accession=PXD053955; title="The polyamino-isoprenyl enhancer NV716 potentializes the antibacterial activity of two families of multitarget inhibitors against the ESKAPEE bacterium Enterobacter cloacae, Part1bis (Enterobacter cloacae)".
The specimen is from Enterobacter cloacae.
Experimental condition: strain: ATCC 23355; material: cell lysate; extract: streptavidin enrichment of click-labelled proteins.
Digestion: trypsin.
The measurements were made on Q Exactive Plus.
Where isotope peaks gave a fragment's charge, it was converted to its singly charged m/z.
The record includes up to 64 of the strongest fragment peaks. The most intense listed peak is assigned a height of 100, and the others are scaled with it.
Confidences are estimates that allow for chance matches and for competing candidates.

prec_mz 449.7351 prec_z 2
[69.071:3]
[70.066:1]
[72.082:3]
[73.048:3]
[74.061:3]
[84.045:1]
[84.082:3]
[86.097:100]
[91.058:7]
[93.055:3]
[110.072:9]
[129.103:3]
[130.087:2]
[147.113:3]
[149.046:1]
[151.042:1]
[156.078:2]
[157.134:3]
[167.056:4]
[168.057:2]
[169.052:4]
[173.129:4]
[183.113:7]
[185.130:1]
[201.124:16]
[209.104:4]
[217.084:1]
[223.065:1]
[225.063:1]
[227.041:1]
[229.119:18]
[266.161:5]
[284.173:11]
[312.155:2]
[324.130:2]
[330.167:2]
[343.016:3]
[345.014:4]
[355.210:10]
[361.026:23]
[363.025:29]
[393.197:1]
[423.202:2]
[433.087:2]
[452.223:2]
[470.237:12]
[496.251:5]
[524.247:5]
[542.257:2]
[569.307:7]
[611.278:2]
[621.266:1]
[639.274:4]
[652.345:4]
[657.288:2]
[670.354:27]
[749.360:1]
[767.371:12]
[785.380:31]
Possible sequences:
1. IDTVDAHK (very high)
PTMs: none | Intensity explained: 69% | Backbone bonds with an ion: 7 of 7 | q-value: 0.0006 | Observed mass: 897.456 Da
Matched peaks:
| m/z | ion |
|---|---|
| 147.113 | y1 |
| 284.173 | y2 |
| 355.210 | y3 |
| 470.237 | y4 |
| 569.307 | y5 |
| 670.354 | y6 |
| 785.380 | y7 |
| 393.197 | y7++ |
| 229.119 | b2 |
| 330.167 | b3 |
| 129.103 | y1-H2O |
| 130.087 | y1-NH3 |
| 266.161 | y2-H2O |
| 452.223 | y4-H2O |
| 652.345 | y6-H2O |
| 767.371 | y7-H2O |
| 312.155 | b3-H2O |
| 201.124 | a2 |
| 209.104 | int. AH |
| 217.084 | int. DT |
| 324.130 | int. DAH |
| 423.202 | int. VDAH |
| 72.082 | V immonium |
| 74.061 | T immonium |
| 84.082 | K-NH3 immonium |
| 86.097 | L/I immonium |
| 110.072 | H immonium |